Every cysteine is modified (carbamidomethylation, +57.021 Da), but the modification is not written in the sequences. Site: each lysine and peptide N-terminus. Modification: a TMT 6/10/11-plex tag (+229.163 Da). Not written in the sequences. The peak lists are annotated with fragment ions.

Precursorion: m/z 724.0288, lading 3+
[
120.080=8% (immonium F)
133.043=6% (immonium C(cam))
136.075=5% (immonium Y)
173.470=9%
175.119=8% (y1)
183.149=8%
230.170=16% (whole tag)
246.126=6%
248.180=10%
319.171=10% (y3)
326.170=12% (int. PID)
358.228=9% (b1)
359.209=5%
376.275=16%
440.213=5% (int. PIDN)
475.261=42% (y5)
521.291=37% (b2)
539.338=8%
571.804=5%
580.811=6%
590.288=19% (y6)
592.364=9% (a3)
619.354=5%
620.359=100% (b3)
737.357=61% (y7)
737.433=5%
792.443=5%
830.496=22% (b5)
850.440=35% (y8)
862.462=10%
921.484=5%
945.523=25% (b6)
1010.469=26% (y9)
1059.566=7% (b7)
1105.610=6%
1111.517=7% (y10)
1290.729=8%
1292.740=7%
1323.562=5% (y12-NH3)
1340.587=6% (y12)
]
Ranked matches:
1) QYVPIDNTCIFDGVGSR (prob. 99%)
PTMs: only the fixed ones; Elemental formula: C92[13C]4H149N24[15N]O30S; Calculated monoisotopic mass: 2169.0727 Da; Explained intensity: 79%; Protein: NEDD8-activating enzyme E1 regulatory subunit (CTHT_0033830, G0S5W2); Residues: 515-531; Protein's organism: Chaetomium thermophilum; Observed mass: 2169.065 Da; Order taken from the database: P4-I5, G13-V14, G15-S16

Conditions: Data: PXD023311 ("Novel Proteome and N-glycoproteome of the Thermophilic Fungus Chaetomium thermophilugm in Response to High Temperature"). Species: Thermochaetoides thermophila. The sample: strain: CGMCC 3.17990; material: mycelium; medium: CCM medium; time: 3 days growth; temperature: 30, 50 and 55 °C mixed in one TMT set; fraction: 4. Peptides were generated by digestion with trypsin. Spectra were acquired by HCD fragmentation; the instrument was Q Exactive Plus.